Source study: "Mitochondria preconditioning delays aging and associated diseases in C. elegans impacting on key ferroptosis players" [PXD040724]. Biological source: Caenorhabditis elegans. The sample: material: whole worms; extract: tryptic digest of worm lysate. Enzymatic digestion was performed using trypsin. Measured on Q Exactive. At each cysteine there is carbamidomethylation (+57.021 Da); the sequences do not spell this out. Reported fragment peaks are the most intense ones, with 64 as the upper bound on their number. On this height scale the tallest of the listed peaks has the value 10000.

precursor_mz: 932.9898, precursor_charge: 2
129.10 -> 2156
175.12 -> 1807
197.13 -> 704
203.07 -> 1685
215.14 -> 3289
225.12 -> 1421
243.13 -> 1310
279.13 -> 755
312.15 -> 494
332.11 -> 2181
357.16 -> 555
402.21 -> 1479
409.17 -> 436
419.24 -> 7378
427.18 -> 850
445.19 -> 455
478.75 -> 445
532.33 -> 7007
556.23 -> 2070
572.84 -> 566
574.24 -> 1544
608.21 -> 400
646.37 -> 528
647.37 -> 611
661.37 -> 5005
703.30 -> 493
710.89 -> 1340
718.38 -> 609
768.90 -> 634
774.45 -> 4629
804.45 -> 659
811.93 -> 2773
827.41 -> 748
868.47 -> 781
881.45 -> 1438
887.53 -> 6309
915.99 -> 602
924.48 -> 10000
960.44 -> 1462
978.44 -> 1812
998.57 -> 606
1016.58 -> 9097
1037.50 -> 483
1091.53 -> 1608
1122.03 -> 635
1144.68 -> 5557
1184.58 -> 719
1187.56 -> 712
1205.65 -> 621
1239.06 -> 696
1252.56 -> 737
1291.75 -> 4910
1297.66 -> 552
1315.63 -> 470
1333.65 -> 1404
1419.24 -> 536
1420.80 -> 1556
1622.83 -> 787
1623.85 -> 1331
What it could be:
* ELSDEFKELLELPFR	confident
Modifications: none | Precursor mass error: +1.7 ppm | Intensity explained: 84% | Backbone bonds with an ion: 12 of 14 | Protein match: Vitellogenin-5 (vit-5, P06125) | Position in protein: 98-112 | Order not shown by the fragments: S3-D4, P13-F14
Annotated peaks: 175.12 [y1]; 203.07 [SD internal]; 215.14 [a2]; 225.12 [b2-H2O]; 243.13 [b2]; 312.15 [b3-H2O]; 332.11 [SDE internal]; 402.21 [y3-NH3]; 419.24 [y3]; 427.18 [b4-H2O]; 445.19 [b4]; 532.33 [y4]; 556.23 [b5-H2O]; 572.84 [y9++]; 574.24 [b5]; 646.37 [y10++]; 661.37 [y5]; 703.30 [b6-H2O]; 710.89 [y11++]; 774.45 [y6]; 811.93 [y13++]; 868.47 [y14++]; 887.53 [y7]; 924.48 [precursor-NH3++]; 960.44 [b8-H2O]; 978.44 [b8]; 998.57 [y8-H2O]; 1016.58 [y8]; 1091.53 [b9]; 1144.68 [y9]; 1291.75 [y10]; 1315.63 [b11-H2O]; 1333.65 [b11]; 1420.80 [y11]; 1622.83 [y13]